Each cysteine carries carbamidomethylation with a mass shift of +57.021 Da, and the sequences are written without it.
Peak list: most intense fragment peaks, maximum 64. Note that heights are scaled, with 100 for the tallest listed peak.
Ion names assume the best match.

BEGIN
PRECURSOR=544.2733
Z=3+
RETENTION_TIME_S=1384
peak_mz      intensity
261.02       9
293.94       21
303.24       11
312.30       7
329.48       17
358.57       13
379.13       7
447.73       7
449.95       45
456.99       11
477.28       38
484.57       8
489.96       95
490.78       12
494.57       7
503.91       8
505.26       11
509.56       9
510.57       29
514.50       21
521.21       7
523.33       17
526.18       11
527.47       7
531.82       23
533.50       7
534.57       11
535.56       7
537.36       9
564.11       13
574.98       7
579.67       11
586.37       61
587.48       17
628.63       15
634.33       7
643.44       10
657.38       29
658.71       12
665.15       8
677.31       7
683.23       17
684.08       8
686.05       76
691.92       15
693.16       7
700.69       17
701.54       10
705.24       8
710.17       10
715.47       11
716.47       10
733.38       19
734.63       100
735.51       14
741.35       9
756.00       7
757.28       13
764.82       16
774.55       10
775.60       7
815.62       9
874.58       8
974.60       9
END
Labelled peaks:
  261.02 b2
  303.24 y2
  449.95 y8++
  477.28 a4
  489.96 y13+++
  505.26 b4
  514.50 y9++ or b9-H2O++
  523.33 b9++
  564.11 y10++
  586.37 y5
  587.48 y5 M+1
  628.63 y11++
  657.38 y6
  665.15 b12++
  686.05 y12++
  733.38 b6
  734.63 y13++
  974.60 b8
Rank 1: YPDEVELKAPGEQR
Confidence: very strong, 99%
Modified residues: none | Molecular formula: C71H111N19O25 | Theoretical neutral mass: 1629.7999 Da | Protein match: Pentacotripeptide-repeat region of PRORP domain-containing protein (Tb03.26J7.930, Q580I7) | Taxon: Trypanosoma brucei | Order not fixed by the main ion series: V5-E6, L7-K8, P10-E12, Q13-R14

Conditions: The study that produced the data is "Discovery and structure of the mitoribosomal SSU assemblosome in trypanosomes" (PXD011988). Organism: Trypanosoma brucei brucei TREU927. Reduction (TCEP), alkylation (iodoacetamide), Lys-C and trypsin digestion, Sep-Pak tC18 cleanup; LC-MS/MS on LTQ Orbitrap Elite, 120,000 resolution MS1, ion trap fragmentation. Conditions of this sample: strain: TREU927; material: affinity-purified mitoribosomal small subunit assembly intermediate. Enzyme: trypsin. Tandem mass spectra were obtained on LTQ Orbitrap Elite. Low-resolution MS/MS; allow 0.5 m/z on fragment masses.